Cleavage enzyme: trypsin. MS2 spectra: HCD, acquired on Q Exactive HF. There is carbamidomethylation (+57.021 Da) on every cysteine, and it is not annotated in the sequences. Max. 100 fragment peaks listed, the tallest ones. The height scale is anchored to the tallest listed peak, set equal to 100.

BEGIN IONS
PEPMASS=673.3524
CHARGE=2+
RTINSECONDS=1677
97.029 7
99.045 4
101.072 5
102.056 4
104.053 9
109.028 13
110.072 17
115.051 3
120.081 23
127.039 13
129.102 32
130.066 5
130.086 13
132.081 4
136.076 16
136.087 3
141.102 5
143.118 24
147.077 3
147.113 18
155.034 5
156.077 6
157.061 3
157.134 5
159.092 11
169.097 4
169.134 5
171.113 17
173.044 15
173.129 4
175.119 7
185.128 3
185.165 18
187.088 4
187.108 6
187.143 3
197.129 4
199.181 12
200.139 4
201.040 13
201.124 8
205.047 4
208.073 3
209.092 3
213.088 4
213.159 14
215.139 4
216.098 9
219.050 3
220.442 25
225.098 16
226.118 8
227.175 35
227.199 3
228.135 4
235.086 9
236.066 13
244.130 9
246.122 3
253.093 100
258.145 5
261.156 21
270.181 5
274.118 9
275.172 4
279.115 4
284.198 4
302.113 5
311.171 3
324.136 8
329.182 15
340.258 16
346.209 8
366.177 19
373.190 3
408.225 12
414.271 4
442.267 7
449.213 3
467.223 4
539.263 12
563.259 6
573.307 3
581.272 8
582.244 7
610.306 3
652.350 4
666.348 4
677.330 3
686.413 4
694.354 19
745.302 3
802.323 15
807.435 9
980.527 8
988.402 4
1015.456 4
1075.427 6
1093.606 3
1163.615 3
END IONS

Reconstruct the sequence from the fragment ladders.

For precursor m/z 673.3524 and charge 2+: neutral mass 1344.690 Da.

Start at 19.018 (water plus a proton) and follow the y series from the C-terminus:
y1 147.113: +128.095 = K
y2 261.156: +114.043 = N
y3 408.225: +147.069 = F
y4 539.263: +131.038 = M
y5 652.350: +113.087 = L/I
y ion 980.527: +328.177 = residues not identified by this step
y ion 1093.606: +113.079 = L/I
From the last y ion to the whole peptide (MH+): 252.09 = a gap (could be D + H, in either order)

The b ions, taken from the N-terminus, build up from a proton (1.007):
b2 253.093: +252.086 = a gap (could be D + H, in either order)
b3 366.177: +113.084 = L/I
b4 467.223: +101.046 = T
b5 581.272: +114.049 = N
b6 694.354: +113.082 = L/I
b7 807.435: +113.081 = L/I

From these steps alone: (252.086 Da)LTNLLMFNK. L = Leu or Ile.

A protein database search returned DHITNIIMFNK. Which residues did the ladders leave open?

252.086: DH, 252.086 by calculation
Calculated mass 1344.686 Da; observed 1344.690 Da.

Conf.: firm
Peak assignments: 147.113 = y1, 261.156 = y2, 408.225 = y3, 539.263 = y4, 652.350 = y5, 980.527 = y8, 1093.606 = y9, 253.093 = b2, 366.177 = b3, 467.223 = b4, 581.272 = b5, 694.354 = b6, 807.435 = b7, 129.102 = y1-H2O, 130.086 = y1-NH3, 244.130 = y2-NH3, 235.086 = b2-H2O, 449.213 = b4-H2O, 563.259 = b5-H2O, 677.330 = b6-NH3, 225.098 = a2, 311.171 = int(ITN-H2O), 329.182 = int(ITN), 442.267 = int(ITNI), 104.053 = imm(M), 110.072 = imm(H), 120.081 = imm(F)